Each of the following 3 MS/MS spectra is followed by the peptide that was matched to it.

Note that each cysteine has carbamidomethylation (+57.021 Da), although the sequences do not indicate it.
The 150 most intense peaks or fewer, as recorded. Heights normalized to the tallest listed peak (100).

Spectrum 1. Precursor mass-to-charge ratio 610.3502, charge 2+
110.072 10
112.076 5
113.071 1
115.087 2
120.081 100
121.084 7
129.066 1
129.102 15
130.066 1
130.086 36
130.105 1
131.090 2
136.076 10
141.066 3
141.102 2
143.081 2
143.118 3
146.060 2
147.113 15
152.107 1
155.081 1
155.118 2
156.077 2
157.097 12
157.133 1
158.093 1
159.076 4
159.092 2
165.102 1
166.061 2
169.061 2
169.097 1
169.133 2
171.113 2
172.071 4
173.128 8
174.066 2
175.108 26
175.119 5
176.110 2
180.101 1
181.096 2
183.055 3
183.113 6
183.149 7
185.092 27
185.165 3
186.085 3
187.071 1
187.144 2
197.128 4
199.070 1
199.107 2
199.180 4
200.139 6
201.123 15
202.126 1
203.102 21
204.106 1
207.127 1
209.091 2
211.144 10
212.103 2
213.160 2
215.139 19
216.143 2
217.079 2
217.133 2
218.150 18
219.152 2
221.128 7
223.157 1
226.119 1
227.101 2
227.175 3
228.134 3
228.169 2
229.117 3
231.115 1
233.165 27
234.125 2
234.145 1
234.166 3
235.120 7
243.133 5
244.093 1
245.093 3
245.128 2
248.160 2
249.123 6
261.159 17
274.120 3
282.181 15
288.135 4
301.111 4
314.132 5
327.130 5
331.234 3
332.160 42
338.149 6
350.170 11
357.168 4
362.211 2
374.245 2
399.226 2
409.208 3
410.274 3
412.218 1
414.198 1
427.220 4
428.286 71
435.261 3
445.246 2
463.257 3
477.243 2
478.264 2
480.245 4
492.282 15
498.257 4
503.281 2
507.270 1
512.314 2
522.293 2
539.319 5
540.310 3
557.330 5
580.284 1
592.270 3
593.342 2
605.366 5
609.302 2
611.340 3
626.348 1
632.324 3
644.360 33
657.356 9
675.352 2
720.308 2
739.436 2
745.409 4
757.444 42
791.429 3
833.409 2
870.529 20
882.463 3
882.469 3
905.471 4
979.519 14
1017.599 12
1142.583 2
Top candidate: TTFLLSEPLAK, 0.99
Identified fragments:
120.08	immonium F
428.29	y4
757.44	y7
332.16	b3-H2O
130.09	y1-NH3
644.36	y6
233.17	FL-CO internal
185.09	b2-H2O
175.11	a2
203.10	b2
870.53	y8
218.15	y2
261.16	FL internal
147.11	y1
129.10	y1-H2O
201.12	y2-NH3
282.18	PLA internal
1017.60	y9
350.17	b3
211.14	PL internal
183.15	PL-CO internal
121.08	immonium F 13C
221.13	TF-CO internal
200.14	y2-H2O
249.12	TF internal
314.13	SEP internal
557.33	y5
539.32	y5-H2O
199.18	LL-CO internal
427.22	LSEP internal
331.23	y3
234.17	FL-CO internal 13C
410.27	y4-H2O
463.26	b4
227.18	LL internal
435.26	a4
445.25	b4-H2O
217.08	SE internal
227.10	EP internal
199.11	EP-CO internal
739.44	y7-H2O
209.09	EP-H2O internal
131.09	y1-NH3 13C
219.15	y2 13C
374.25	FLL internal
176.11	a2 13C
199.07	SE-H2O internal
202.13	y2-NH3 13C
204.11	b2 13C
231.12	TF-H2O internal
130.11	y1-H2O 13C
626.35	y6-H2O

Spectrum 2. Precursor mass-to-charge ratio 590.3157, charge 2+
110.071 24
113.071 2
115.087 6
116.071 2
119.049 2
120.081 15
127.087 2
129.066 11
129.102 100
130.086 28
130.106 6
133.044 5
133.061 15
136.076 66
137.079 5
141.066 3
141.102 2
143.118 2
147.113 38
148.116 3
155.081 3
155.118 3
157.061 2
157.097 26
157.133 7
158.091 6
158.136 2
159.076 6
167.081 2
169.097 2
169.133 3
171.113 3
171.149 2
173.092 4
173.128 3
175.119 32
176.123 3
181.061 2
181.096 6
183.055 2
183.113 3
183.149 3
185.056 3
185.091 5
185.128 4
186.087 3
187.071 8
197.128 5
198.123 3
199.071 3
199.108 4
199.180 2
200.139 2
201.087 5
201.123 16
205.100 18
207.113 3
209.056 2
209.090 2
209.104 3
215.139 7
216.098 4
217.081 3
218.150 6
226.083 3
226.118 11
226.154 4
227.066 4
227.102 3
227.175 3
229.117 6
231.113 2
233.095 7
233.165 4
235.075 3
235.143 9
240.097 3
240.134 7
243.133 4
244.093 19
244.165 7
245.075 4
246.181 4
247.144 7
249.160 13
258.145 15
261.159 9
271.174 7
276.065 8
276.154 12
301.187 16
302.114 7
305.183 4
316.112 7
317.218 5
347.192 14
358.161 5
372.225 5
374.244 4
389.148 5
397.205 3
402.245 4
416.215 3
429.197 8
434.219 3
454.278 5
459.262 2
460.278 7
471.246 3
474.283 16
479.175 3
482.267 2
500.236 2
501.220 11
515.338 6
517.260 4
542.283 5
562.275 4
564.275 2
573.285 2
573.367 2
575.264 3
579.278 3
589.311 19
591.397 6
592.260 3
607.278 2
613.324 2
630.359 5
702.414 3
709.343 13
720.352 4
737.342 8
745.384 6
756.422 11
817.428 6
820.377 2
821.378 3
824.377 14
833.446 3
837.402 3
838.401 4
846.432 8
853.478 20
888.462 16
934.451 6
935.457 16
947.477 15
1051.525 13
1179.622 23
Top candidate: KYADELLAEK, 0.99
Identified fragments:
129.10	y1-H2O
136.08	immonium Y
147.11	y1
130.09	y1-NH3
1179.62	p
888.46	y8
258.15	y2-H2O
347.19	y3
1051.53	y9
276.15	y2
429.20	ADEL internal
316.11	ADE internal
460.28	y4
130.11	y1-H2O 13C
817.43	y7
358.16	DEL internal
137.08	immonium Y 13C
720.35	b6
517.26	b9^2+
479.18	YADE internal
579.28	a5
833.45	b7
148.12	y1 13C
471.25	DELL internal
607.28	b5
573.37	y5

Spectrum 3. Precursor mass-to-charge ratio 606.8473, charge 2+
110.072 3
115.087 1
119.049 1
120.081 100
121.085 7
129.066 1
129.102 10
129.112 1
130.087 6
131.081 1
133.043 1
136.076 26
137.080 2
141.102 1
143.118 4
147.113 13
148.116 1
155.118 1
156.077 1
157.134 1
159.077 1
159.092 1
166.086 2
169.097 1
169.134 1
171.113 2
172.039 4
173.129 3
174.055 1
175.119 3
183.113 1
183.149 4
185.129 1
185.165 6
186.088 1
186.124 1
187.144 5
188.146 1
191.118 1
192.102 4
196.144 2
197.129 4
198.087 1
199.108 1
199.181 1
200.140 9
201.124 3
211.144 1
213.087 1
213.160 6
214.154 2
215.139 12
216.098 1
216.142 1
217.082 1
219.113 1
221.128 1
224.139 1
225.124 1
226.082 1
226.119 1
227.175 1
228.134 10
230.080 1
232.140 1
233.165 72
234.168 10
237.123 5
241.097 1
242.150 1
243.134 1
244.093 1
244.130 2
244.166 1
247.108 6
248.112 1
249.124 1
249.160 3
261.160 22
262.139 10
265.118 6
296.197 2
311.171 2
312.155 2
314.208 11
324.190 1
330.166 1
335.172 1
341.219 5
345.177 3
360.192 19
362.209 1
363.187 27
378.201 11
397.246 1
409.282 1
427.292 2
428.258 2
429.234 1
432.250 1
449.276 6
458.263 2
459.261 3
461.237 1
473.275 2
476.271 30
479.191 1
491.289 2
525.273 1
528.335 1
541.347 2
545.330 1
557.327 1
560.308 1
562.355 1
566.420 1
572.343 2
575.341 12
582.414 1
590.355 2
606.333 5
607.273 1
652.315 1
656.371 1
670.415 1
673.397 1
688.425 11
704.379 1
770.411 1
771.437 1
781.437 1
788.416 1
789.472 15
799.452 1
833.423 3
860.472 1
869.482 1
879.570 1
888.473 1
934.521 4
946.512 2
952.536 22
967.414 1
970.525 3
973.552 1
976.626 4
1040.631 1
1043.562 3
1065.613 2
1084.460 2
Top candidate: FLYTLVITDK, 0.99
Identified fragments:
120.08	immonium F
233.17	a2
476.27	y4
363.19	y3
136.08	immonium Y
952.54	y8
261.16	b2
360.19	LYT-H2O internal
789.47	y7
147.11	y1
575.34	y5
215.14	TL internal
378.20	LYT internal
688.43	y6
314.21	TLV internal
129.10	y1-H2O
234.17	a2 13C
262.14	y2
121.09	immonium F 13C
213.16	LV internal
130.09	y1-NH3
265.12	YT internal
185.17	LV-CO internal
247.11	YT-H2O internal
237.12	YT-CO internal
187.14	TL-CO internal
197.13	TL-H2O internal
934.52	y8-H2O
345.18	y3-H2O
427.29	TLVI internal
458.26	y4-H2O
1065.61	y9
296.20	TLV-H2O internal
137.08	immonium Y 13C
244.13	y2-H2O
491.29	LYTL internal
312.16	ITD-H2O internal
330.17	ITD internal
429.23	VITD internal
216.14	TL internal 13C
148.12	y1 13C
217.08	TD internal
557.33	y5-H2O
248.11	YT-H2O internal 13C
670.42	y6-H2O
525.27	b4
188.15	TL-CO internal 13C

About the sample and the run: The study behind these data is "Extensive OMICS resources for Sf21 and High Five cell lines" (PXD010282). The study's record names Spodoptera frugiperda and Trichoplusia ni. Proteolysis was carried out with trypsin. Multiply charged fragments may be listed at their singly charged m/z, since the data were charge-deconvoluted.